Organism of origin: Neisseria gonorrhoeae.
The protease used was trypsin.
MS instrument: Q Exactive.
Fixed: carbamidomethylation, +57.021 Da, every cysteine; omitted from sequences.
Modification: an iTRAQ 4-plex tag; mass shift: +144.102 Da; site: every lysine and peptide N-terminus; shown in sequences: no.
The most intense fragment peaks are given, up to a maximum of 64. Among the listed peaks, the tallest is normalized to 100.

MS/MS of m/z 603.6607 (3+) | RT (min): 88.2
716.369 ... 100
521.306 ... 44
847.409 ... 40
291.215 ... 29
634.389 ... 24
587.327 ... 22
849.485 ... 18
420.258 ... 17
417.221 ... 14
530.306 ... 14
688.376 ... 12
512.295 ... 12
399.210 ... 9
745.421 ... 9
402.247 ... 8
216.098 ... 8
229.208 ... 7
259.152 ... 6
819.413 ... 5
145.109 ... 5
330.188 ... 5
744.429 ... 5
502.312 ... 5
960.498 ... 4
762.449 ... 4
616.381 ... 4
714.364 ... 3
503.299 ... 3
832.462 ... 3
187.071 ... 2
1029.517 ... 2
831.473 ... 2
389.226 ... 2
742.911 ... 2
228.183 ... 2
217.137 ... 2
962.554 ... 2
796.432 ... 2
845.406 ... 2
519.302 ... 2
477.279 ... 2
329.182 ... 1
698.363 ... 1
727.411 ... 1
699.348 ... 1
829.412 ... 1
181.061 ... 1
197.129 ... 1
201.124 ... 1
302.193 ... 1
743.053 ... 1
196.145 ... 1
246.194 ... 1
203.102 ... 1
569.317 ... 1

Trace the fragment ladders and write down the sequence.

A neutral mass of 1807.960 Da follows from the precursor at m/z 603.6607 with charge 3+.

y series from the C-terminal end, starting value H2O + H+ (19.018):
y1 291.215: +272.197 = K(+144.10)
y2 420.258: +129.043 = E
y3 521.306: +101.048 = T
y4 634.389: +113.083 = L/I
y5 762.449: +128.060 = Q
y6 849.485: +87.036 = S
Remaining mass between the last y ion and MH+: 959.48 = an unread stretch

The b ions, taken from the N-terminus, build up from a proton (1.007):
b1 259.152: +258.145 = N with the terminal +144.10
b2 330.188: +71.036 = A
b3 417.221: +87.033 = S
b4 530.306: +113.085 = L/I
b5 587.327: +57.021 = G
b6 716.369: +129.042 = E
b7 847.409: +131.040 = M
b8 960.498: +113.089 = L/I

The peptide in the match is NASLGEMISQLTEK, at 1807.959 Da by calculation. The steps do not tell L from I, so the letters chosen there are not shown by the ladders.

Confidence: very strong
Fragment ions:
  145.109 intact tag
  187.071 GE internal
  201.124 SL internal
  216.098 SQ internal
  259.152 b1
  291.215 y1
  302.193 a2
  329.182 ISQ internal
  330.188 b2
  389.226 a3
  399.210 b3-H2O
  402.247 y2-H2O
  417.221 b3
  420.258 y2
  502.312 a4
  503.299 y3-H2O
  512.295 b4-H2O
  521.306 y3
  530.306 b4
  569.317 b5-H2O
  587.327 b5
  616.381 y4-H2O
  634.389 y4
  688.376 a6
  698.363 b6-H2O
  699.348 b6-NH3
  716.369 b6
  745.421 y5-NH3
  762.449 y5
  819.413 a7
  831.473 y6-H2O
  847.409 b7
  849.485 y6
  960.498 b8
  1029.517 b9-H2O